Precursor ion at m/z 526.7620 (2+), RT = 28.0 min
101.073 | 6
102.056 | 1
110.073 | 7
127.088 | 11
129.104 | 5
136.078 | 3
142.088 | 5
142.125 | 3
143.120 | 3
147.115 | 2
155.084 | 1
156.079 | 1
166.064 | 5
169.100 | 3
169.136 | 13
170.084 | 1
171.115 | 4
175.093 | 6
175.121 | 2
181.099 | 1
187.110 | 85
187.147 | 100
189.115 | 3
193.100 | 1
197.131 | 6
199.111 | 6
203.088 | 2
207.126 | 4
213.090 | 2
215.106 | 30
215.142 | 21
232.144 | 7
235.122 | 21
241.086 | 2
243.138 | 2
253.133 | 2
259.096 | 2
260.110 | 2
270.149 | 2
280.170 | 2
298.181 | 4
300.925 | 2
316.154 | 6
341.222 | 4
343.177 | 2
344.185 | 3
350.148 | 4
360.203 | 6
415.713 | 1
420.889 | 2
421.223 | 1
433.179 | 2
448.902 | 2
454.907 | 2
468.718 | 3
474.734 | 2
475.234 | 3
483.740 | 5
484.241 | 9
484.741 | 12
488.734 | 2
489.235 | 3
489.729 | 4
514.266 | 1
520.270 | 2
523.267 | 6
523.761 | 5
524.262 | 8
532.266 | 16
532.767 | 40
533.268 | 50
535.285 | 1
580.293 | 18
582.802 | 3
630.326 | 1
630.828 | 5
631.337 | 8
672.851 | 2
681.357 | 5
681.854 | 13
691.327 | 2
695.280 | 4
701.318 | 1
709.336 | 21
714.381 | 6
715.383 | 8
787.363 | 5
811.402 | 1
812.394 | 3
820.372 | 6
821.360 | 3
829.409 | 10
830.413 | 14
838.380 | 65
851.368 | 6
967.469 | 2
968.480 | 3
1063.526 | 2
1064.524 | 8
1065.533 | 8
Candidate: TIEEGYQGR
Est. probability: 0.99
Modified residues: none
Chemical formula: C44H69N13O17
Calculated monoisotopic mass: 1051.4934 Da
Intensity explained: 33%
Bonds covered: 7 of 8
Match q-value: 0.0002
Protein's organism: Carnobacterium maltaromaticum
Neutral mass: 1051.509 Da
Stretches of unproven order: T1-I2
Fragment ions: 101.073 -> immonium Q, 102.056 -> immonium E, 136.078 -> immonium Y, 175.121 -> y_1, 187.147 -> a_2, 197.131 -> b_2-H2O, 215.142 -> b_2, 232.144 -> y_2, 343.177 -> y_3-NH3, 344.185 -> b_3, 360.203 -> y_3, 523.267 -> y_4, 580.293 -> y_5, 691.327 -> y_6-H2O, 709.336 -> y_6, 820.372 -> y_7-H2O, 821.360 -> y_7-NH3, 838.380 -> y_7

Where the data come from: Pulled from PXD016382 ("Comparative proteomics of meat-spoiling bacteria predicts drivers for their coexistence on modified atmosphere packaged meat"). Conditions of this sample: material: bacterial cells; medium: meat simulation medium; time: exponential growth phase. Protease for the digest: trypsin. Which instrument and fragmentation? Q Exactive HF-X and HCD.